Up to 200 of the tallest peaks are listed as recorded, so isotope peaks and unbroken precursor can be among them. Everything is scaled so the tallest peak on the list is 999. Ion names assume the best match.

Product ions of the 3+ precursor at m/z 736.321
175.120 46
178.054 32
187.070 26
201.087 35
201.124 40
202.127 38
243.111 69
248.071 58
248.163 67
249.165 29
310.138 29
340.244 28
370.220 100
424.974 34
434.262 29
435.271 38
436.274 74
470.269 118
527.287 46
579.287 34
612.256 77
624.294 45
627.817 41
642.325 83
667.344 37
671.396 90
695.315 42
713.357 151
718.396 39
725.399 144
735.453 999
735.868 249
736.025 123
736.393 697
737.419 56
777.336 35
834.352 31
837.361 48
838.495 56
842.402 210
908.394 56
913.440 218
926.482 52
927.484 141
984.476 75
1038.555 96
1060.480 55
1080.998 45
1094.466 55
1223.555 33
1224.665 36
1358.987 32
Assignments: 243.111 (b2) | 310.138 (b6-18^2) | 470.269 (y4) | 527.287 (y5) | 612.256 (b12^2) | 642.325 (y6) | 713.357 (y7) | 837.361 (b8) | 842.402 (y8) | 908.394 (b9) | 913.440 (y9) | 984.476 (y10) | 1094.466 (b11)
Top hit: NQEAGHEAAGEEAAEAS(fo)GPPEK
Confidence: uncertain, 40%

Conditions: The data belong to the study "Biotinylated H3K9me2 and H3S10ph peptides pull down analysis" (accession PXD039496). organism=Mus musculus. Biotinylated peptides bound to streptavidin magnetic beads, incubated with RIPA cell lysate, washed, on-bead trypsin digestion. Recorded for this sample: strain: EGFP-SSC cell line; material: spermatogonial stem cell lysate; treatment: H3K9me2 peptide bait; time: 48 h differentiation co-culture; extract: biotin-streptavidin peptide pull-down, on-bead digest. The enzyme used for digestion was trypsin. Instrument: Orbitrap Fusion Lumos. Peaks come from MaxQuant's processed lists, in which most multiply charged fragments are given as 1+.